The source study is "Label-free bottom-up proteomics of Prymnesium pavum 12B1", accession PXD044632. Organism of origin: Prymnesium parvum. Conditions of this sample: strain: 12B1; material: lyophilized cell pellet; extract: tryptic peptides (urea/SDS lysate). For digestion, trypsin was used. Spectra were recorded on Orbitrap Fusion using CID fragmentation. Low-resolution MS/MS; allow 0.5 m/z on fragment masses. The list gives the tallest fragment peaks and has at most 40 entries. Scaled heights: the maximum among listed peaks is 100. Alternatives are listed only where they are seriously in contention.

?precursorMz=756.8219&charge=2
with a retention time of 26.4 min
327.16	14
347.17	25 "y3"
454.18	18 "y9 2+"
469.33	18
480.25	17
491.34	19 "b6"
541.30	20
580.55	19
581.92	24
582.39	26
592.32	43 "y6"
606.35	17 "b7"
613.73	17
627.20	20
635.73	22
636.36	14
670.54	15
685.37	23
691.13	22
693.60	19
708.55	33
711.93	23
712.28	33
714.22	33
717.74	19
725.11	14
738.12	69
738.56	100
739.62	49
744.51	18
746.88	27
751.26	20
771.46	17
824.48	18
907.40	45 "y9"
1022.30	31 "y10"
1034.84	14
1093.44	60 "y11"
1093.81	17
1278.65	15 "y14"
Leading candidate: YAGGAADADESSAEAK, probability 0.90
Precursor error: -5.5 ppm | Intensity explained: 26% | Bond coverage: 6 of 15 | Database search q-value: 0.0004 | Source protein: Ras GTPase-activating protein (AB1Y20_018346, A0AB34JPB9) | Protein positions: 503-518 | Protein's organism: Prymnesium parvum | Order taken from the database: Y1-A2, G3-A5, A8-E10, S11-A13, E14-K16